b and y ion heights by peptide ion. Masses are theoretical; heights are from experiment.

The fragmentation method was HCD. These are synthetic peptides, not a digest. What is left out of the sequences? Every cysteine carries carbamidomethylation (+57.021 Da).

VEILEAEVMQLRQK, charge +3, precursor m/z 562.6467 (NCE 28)
729.411 Th, 100 (y12(2+)) / 672.869 Th, 55 (y11(2+)) / 229.118 Th, 44 (b2) / 793.932 Th, 31 (y13(2+)) / 616.327 Th, 30 (y10(2+))
551.805 Th, 12 (y9(2+)) / 342.202 Th, 7 (b3) / 803.456 Th, 6 (y6) / 672.415 Th, 5 (y5) / 902.524 Th, 4 (y7)
431.272 Th, 3 (y3) / 1102.604 Th, 3 (y9) / 147.113 Th, 2 (y1) / 516.287 Th, 2 (y8(2+)) / 544.357 Th, 2 (y4)
655.366 Th, 2 (b6) / 1031.567 Th, 2 (y8) / 1231.646 Th, 2 (y10) / 275.171 Th, 1 (y2)

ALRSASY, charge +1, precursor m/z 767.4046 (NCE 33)
341.230 Th, 100 (b3) / 586.331 Th, 55 (b6) / 185.128 Th, 46 (b2) / 269.113 Th, 33 (y2) / 182.081 Th, 29 (y1)
428.262 Th, 26 (b4) / 583.283 Th, 25 (y5)

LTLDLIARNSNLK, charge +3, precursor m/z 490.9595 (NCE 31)
628.870 Th, 100 (y11(2+)) / 679.394 Th, 78 (y12(2+)) / 572.328 Th, 40 (y10(2+)) / 514.814 Th, 30 (y9(2+)) / 215.139 Th, 19 (b2)
802.453 Th, 11 (y7) / 147.113 Th, 9 (y1) / 915.537 Th, 6 (y8) / 260.197 Th, 5 (y2) / 458.272 Th, 5 (y8(2+))
1143.648 Th, 5 (y10) / 443.250 Th, 3 (b4) / 1211.674 Th, 3 (b11) / 401.730 Th, 2 (y7(2+)) / 575.315 Th, 2 (y5)
731.416 Th, 2 (y6) / 1028.621 Th, 2 (y9) / 374.240 Th, 1 (y3)

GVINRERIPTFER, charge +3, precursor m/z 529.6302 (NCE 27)
706.886 Th, 100 (b12(2+)) / 175.119 Th, 86 (y1) / 413.238 Th, 71 (b7(2+)) / 524.283 Th, 57 (y8(2+)) / 649.330 Th, 57 (y5)
715.897 Th, 43 (y11(2+)) / 325.169 Th, 29 (y5(2+)) / 459.761 Th, 29 (y7(2+)) / 642.365 Th, 29 (b11(2+)) / 469.780 Th, 14 (b8(2+))